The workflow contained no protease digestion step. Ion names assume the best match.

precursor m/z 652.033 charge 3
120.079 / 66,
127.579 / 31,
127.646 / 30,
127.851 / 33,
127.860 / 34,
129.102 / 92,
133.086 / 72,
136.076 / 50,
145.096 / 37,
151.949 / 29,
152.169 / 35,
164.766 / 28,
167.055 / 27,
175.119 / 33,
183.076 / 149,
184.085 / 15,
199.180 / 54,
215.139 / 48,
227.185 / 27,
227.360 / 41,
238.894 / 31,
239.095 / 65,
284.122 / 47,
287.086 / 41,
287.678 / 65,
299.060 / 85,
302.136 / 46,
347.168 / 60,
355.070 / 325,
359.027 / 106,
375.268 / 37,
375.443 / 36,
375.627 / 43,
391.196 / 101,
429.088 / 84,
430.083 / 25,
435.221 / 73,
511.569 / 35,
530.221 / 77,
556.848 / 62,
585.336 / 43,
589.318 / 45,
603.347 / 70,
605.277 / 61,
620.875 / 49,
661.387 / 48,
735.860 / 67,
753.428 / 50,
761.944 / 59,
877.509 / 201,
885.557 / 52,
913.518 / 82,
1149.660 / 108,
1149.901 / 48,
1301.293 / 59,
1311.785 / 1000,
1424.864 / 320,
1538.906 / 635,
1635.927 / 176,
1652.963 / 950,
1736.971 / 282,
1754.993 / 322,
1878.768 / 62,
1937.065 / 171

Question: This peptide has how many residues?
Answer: Its length is 17 residues.

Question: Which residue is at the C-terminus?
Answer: Residue: arginine (R).

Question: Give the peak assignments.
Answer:
mz,ion
175.119,y1+
885.557,y7+
556.848,y9++
620.875,y10++
1311.785,y11+
1424.864,y12+
1538.906,y13+
1652.963,y14+
877.509,y15++
585.336,y15+++
302.136,b3+
530.221,b5+
1635.927,y14-NH3+
1736.971,y15-NH3+
183.076,b2-H2O+
284.122,b3-H2O+

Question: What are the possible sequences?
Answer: [+42.0106]-SATNNIAQARKLVEQLR (secure, 99%)